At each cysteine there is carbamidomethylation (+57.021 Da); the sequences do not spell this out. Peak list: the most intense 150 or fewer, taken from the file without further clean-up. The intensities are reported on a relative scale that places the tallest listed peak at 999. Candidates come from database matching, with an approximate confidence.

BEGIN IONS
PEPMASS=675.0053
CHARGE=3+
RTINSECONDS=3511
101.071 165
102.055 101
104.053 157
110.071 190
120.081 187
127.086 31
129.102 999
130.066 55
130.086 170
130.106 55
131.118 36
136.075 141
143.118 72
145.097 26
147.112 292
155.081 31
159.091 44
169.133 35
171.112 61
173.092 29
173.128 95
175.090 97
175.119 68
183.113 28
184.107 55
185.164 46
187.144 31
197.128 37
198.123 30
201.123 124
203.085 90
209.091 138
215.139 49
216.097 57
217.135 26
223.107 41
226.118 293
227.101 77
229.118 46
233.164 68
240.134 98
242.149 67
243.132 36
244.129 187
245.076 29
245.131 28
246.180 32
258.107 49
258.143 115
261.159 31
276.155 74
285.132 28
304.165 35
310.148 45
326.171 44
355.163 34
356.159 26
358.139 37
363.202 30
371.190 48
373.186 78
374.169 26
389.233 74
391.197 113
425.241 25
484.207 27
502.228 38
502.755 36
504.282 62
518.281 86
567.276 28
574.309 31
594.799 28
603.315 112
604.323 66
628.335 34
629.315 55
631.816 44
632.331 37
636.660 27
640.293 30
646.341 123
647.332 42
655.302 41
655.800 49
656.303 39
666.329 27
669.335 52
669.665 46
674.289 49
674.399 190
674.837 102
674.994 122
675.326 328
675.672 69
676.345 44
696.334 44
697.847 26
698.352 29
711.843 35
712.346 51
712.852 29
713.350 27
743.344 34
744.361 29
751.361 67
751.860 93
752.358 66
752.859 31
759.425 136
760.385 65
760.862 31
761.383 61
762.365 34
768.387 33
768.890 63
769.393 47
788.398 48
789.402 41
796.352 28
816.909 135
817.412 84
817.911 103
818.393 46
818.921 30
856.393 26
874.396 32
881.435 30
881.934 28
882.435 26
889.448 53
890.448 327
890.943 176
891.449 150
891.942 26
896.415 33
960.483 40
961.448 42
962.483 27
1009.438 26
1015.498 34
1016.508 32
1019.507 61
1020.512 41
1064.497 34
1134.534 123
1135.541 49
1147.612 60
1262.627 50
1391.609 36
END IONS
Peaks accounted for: 147.112 y1+ +K, 276.155 y2+ +E, 389.233 y3+ +L, 518.281 y4+ +E, 646.341 y5+ +Q, 759.425 y6+ +L, 1019.507 y8+ +EM, 1134.534 y9+ +D, 1262.627 y10+ +K, 631.816 y10++, 696.334 y11++ +E, 816.909 y13++ +LQ, 636.660 y15+++ +KF, 244.129 b2+ +DK, 391.197 b3+ +F, 504.282 b4+ +L, 632.331 b5+ +Q, 502.755 b8++ +EKD, 567.276 b9++ +E, 129.102 y1-H2O+, 130.086 y1-NH3+, 258.143 y2-H2O+, 130.066 y2-NH3++, 628.335 y5-H2O+, 629.315 y5-NH3+, 751.361 y12-H2O++, 751.860 y12-NH3++, 881.435 y14-H2O++, 226.118 b2-H2O+, 227.101 b2-NH3+, 373.186 b3-H2O+, 374.169 b3-NH3+, 744.361 b6-NH3+, 363.202 a3+, 669.335 prec-NH3+++, 215.139 EL-CO internal, 217.135 ML-CO internal, 233.164 FL-CO internal, 242.149 LQ internal, 243.132 EL internal, 245.076 DE internal, 245.131 ML internal, 258.107 QE internal, 261.159 FL internal, 371.190 LQE internal, 502.228 EMLQ internal, 101.071 imm(Q), 102.055 imm(E), 104.053 imm(M), 120.081 imm(F), 130.106 y1-H2O+ M+1, 669.665 prec-NH3+++ M+1, 752.358 y12-NH3++ M+1, 752.859 y12-NH3++ M+2, 817.412 y13++ M+1, 817.911 y13++ M+2, 881.934 y14-H2O++ M+1, 882.435 y14-H2O++ M+2, 1020.512 y8+ M+1, 1135.541 y9+ M+1
Match: DKFLQEKDEMLQELEK (prob. 99%)
Formula: C88H143N21O31S
Calculated monoisotopic mass: 2021.9980 Da
Matched intensity: 51%
Bonds covered: 15 of 15
Source protein: Polyamine-modulated factor 1-binding protein 1 (PMFBP1, Q8TBY8)
Position in protein: 400-415
Taxon: Homo sapiens
Measured neutral mass: 2021.994 Da

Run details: Sample from Homo sapiens. Ejaculated human spermatozoa proteins fractionated and trypsin-digested; shotgun LC-MS/MS on Q Exactive instruments, with targeted LC-SRM and immunohistochemistry validation. Recorded for this sample: material: ejaculated spermatozoa. Peptides were produced with trypsin as the protease. Fragmentation type: HCD.